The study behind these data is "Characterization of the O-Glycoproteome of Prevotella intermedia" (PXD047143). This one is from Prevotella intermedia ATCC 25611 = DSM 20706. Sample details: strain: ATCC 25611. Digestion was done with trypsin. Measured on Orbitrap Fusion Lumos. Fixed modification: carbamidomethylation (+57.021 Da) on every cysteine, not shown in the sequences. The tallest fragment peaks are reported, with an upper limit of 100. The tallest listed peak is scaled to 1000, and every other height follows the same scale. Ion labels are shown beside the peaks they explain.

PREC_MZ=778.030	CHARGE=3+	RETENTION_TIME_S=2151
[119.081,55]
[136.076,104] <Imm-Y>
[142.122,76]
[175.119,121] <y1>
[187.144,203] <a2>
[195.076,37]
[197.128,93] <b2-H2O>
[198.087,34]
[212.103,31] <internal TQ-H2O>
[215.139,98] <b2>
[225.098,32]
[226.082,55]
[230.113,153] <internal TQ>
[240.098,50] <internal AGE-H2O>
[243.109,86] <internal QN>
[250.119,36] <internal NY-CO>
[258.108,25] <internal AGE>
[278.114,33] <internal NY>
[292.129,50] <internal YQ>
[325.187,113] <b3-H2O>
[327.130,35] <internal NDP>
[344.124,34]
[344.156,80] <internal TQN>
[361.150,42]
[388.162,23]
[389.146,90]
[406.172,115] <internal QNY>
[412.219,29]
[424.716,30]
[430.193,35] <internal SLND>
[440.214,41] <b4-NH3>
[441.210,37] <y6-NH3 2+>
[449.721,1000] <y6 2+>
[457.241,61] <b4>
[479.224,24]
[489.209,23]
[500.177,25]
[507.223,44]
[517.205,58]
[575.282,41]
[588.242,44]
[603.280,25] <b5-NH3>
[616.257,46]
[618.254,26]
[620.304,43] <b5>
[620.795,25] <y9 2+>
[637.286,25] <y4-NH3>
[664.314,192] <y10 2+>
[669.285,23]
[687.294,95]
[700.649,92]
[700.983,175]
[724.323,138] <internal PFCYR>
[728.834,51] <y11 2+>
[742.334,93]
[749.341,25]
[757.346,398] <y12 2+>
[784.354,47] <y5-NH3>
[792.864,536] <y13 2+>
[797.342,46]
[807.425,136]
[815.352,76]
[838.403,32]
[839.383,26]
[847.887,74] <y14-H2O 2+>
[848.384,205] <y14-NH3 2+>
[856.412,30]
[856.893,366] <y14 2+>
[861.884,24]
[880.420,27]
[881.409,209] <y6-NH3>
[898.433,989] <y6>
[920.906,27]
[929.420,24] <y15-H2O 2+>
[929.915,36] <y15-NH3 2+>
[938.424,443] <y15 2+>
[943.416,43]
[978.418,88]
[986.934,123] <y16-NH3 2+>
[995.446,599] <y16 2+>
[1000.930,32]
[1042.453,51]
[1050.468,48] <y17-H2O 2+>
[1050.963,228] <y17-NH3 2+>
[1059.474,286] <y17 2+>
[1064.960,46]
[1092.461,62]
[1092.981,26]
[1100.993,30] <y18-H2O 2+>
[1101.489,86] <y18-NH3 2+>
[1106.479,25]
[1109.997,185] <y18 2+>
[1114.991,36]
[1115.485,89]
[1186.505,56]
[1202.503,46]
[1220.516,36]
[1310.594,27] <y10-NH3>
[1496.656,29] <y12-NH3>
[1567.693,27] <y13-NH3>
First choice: ITQNYQAGESLNDPFCYRR, 99%
Intensity explained: 77% | Backbone bonds with an ion: 12 of 18 | Observed mass: 2331.068 Da | Residues the ladder does not order: L11-D13, P14-R18